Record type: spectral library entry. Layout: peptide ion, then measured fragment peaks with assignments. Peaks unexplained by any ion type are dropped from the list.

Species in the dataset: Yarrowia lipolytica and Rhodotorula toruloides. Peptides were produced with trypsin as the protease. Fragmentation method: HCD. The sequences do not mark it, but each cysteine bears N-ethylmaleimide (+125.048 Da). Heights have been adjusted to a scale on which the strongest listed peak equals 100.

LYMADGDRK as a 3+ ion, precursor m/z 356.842
(112.087, 3) "Imm-R-17"
(129.101, 4) "y1-18"
(136.075, 100) "Imm-Y"
(152.110, 5) "y2(2+)"
(238.134, 9) "y4(2+)"
(249.159, 31) "a2"
(277.154, 6) "b2"
(286.187, 6) "y2-17"
(295.648, 5) "y5(2+)"
(303.213, 17) "y2"
(322.160, 5) "y6-18(2+)"
(331.167, 12) "y6(2+)"
(396.686, 18) "y7(2+)"
(458.234, 4) "y4-17"
(475.262, 47) "y4"
(478.216, 6) "y8(2+)"
(572.275, 5) "y5-18"
(573.259, 3) "y5-17"
(590.289, 47) "y5"
(643.317, 9) "y6-18"
(644.302, 4) "y6-17"
(661.326, 95) "y6"
(792.366, 20) "y7"
Match probability: 0.99

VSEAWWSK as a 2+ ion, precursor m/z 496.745
(129.102, 3) "y1-18"
(130.085, 2) "y1-17"
(147.112, 6) "y1"
(159.091, 9) "Imm-W"
(159.112, 25) "a2"
(169.097, 7) "b2-18"
(187.107, 22) "b2"
(189.086, 3) "SE-28 internal"
(199.071, 2) "SE-18 internal"
(217.082, 4) "SE internal"
(234.145, 10) "y2"
(258.123, 2) "AW internal"
(274.118, 1) "WS internal"
(288.118, 4) "SEA internal"
(298.139, 7) "b3-18"
(316.150, 2) "b3"
(345.169, 1) "WW-28 internal"
(373.165, 2) "WW internal"
(402.212, 1) "y3-18"
(420.224, 20) "y3"
(444.202, 1) "AWW internal"
(447.214, 3) "y7(2+)"
(474.199, 4) "SEAW internal"
(487.739, 4) "p-18(2+)"
(606.303, 18) "y4"
(677.339, 33) "y5"
(788.371, 6) "y6-18"
(806.381, 59) "y6"
(875.403, 8) "y7-18"
(893.412, 100) "y7"
Match probability: 0.99

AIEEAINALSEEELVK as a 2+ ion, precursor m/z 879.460
(130.085, 5) "y1-17"
(147.111, 11) "y1"
(157.132, 31) "a2"
(185.127, 23) "b2"
(201.086, 2) "EA internal"
(241.080, 4) "EE-18 internal"
(243.133, 4) "IE internal"
(246.180, 9) "y2"
(259.091, 13) "EE internal"
(312.118, 7) "EEA-18 internal"
(314.169, 13) "b3"
(330.128, 23) "EEA internal"
(359.264, 7) "y3"
(372.176, 5) "IEE internal"
(415.216, 3) "a4"
(425.201, 5) "b4-18"
(443.212, 20) "b4"
(486.252, 8) "a5"
(488.307, 7) "y4"
(496.239, 6) "b5-18"
(514.249, 44) "b5"
(599.338, 4) "y5-18"
(617.345, 6) "y5"
(627.333, 11) "b6"
(724.351, 4) "b7-17"
(741.381, 5) "b7"
(746.393, 11) "y6"
(778.879, 3) "y14-17(2+)"
(795.387, 5) "b8-17"
(812.411, 15) "b8"
(833.424, 49) "y7"
(925.497, 6) "b9"
(946.506, 46) "y8"
(1017.543, 38) "y9"
(1114.554, 8) "y10-17"
(1131.587, 100) "y10"
(1227.644, 5) "y11-17"
(1244.670, 57) "y11"
(1298.674, 4) "y12-17"
(1315.703, 37) "y12"
(1426.730, 4) "y13-18"
(1444.748, 21) "y13"
(1573.797, 11) "y14"
Match probability: 0.99

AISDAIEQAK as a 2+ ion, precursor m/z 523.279
(129.101, 5) "y1-18"
(130.085, 3) "y1-17"
(147.112, 7) "y1"
(157.132, 60) "a2"
(185.127, 17) "b2"
(201.122, 1) "y2-17"
(203.066, 2) "SD internal"
(218.149, 2) "y2"
(272.163, 3) "b3"
(274.102, 3) "SDA internal"
(329.182, 3) "y3-17"
(346.207, 4) "y3"
(359.190, 1) "a4"
(369.174, 2) "b4-18"
(387.187, 2) "b4"
(431.216, 1) "y8(2+)"
(457.240, 1) "y4-18"
(458.225, 2) "b5"
(475.250, 9) "y4"
(487.760, 1) "y9(2+)"
(588.335, 9) "y5"
(659.370, 14) "y6"
(774.396, 13) "y7"
(843.415, 4) "y8-18"
(861.429, 100) "y8"
(974.515, 1) "y9"
Match probability: 0.99

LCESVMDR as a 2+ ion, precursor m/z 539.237
(175.117, 14) "y1"
(187.107, 2) "SV internal"
(290.146, 3) "y2"
(314.152, 39) "a2"
(330.110, 5) "CE-28 internal"
(342.147, 25) "b2"
(358.107, 4) "CE internal"
(421.184, 13) "y3"
(471.189, 5) "b3"
(473.689, 5) "y7-18(2+)"
(482.696, 13) "y7(2+)"
(520.254, 8) "y4"
(607.285, 40) "y5"
(718.315, 7) "y6-18"
(736.327, 100) "y6"
(964.383, 54) "y7"
Match probability: 0.99